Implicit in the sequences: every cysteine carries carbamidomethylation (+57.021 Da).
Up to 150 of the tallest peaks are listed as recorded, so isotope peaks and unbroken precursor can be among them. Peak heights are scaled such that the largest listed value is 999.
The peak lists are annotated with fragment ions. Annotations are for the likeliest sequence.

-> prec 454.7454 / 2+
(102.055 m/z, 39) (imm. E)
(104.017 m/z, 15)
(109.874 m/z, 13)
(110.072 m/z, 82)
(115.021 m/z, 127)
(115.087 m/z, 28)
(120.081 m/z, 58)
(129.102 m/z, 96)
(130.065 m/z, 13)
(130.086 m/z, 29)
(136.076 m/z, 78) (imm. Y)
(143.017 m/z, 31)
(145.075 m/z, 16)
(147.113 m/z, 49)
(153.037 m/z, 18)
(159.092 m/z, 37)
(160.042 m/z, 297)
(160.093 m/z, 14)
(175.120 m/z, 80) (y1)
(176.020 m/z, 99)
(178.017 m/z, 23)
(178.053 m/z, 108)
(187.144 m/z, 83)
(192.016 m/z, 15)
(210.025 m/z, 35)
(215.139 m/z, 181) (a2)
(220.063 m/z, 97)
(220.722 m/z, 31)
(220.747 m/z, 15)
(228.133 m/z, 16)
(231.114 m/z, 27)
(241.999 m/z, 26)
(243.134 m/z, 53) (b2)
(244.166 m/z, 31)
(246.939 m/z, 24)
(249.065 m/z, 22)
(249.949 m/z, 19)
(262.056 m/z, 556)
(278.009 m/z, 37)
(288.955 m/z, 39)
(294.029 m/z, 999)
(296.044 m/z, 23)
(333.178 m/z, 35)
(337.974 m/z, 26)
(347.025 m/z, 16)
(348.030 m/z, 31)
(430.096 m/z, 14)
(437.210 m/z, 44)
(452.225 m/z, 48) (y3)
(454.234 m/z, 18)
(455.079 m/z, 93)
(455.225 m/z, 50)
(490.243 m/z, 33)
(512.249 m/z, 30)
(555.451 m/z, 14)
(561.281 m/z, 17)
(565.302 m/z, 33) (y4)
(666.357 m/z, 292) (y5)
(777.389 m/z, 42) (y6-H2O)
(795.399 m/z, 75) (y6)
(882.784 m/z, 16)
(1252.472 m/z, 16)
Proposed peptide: IETLYNR (highly likely)
Formula: C40H65N11O13
Calculated mass: 907.4763 Da
Precursor error: -0.1 ppm
Cleavages seen: 5 of 6
Neutral mass: 907.476 Da
Order not shown by the fragments: Y5-N6

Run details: Proteolysis was carried out with trypsin. Note that the instrument was Orbitrap Fusion. Peaks come from MaxQuant's processed lists, in which most multiply charged fragments are given as 1+.